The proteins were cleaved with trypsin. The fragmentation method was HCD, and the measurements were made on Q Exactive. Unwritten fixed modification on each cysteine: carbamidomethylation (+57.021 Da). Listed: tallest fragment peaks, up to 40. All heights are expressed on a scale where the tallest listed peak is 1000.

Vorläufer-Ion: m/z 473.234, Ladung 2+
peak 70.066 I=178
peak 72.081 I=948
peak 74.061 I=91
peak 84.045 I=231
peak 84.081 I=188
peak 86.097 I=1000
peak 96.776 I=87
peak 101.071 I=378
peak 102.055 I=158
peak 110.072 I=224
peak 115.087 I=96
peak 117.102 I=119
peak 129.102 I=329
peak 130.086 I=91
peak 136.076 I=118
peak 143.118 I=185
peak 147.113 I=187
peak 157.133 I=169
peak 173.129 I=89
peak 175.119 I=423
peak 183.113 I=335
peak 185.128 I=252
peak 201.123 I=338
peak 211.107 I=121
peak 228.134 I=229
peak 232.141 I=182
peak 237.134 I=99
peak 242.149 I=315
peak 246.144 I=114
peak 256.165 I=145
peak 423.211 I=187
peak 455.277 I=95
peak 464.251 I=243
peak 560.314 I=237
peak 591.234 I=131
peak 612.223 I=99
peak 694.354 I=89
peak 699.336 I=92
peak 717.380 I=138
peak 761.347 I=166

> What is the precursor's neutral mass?
It is 944.453 Da, since (m/z − 1.00728) × 2 gives that value.

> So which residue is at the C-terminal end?
R (arginine).

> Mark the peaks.
175.119,y1 +R
232.141,y2 +G
591.234,y5 +DEN[+0.9840]
761.347,y7 +AV
185.128,b2 +IA
256.165,b3 +A
157.133,a2
242.149,internal-AAV
72.081,Imm-V
84.045,Imm-E-H2O
86.097,Imm-L/I
102.055,Imm-E

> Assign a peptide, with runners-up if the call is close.
IAAVDEN[+0.9840]GR, 95%

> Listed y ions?
y1, y2, y5 and y7.

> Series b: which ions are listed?
b2 and b3.